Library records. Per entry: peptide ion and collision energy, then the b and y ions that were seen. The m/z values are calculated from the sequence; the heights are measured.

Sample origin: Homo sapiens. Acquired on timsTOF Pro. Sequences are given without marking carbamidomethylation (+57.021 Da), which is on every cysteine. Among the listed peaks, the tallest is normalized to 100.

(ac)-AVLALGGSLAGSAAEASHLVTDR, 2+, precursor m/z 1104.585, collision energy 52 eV
213.123 31 b2
290.146 37 y2
326.207 36 b3
391.194 34 y3
397.245 100 b4
490.262 14 y4
510.329 23 b5
567.350 27 b6
603.346 27 y5
624.372 31 b7
711.404 18 b8
740.405 33 y6
827.437 38 y7
895.525 47 b10
898.474 38 y8
1027.517 13 y9
1098.554 17 y10
1256.623 35 y12
1313.644 14 y13
1384.682 13 y14
1468.764 15 b17
1605.823 29 b18

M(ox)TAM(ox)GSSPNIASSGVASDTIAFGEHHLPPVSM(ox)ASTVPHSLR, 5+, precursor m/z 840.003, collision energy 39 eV
305.177 50 y5++
320.127 22 b3
375.235 42 y3
467.163 45 b4
484.270 37 y9++
512.294 41 y4
524.184 26 b5
557.787 73 y10++
601.303 31 y11++
609.347 61 y5
611.216 23 b6
698.248 51 b7
699.364 49 y13++
708.415 21 y6
747.890 100 y14++
804.432 34 y15++
809.463 41 y7
896.495 40 y8
909.344 68 b9
967.532 29 y9
1034.523 55 y19++
1093.465 32 b11
1108.057 60 y20++
1143.576 47 y21++
1200.118 50 y22++
1201.599 27 y11
1324.551 28 b14
1387.190 27 y26++
1494.773 19 y14

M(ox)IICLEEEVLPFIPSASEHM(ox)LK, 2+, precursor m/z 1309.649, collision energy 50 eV
374.211 74 b3
534.241 57 b4
544.291 100 y4
905.411 73 b7
1015.488 52 y9
1034.453 63 b8
1128.572 54 y10
1246.606 54 b10
1372.693 16 y12

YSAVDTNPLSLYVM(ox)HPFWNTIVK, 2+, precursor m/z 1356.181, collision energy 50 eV
751.326 52 b7
1004.556 100 y8
1141.615 96 y9
1288.651 87 y10
1324.642 70 b12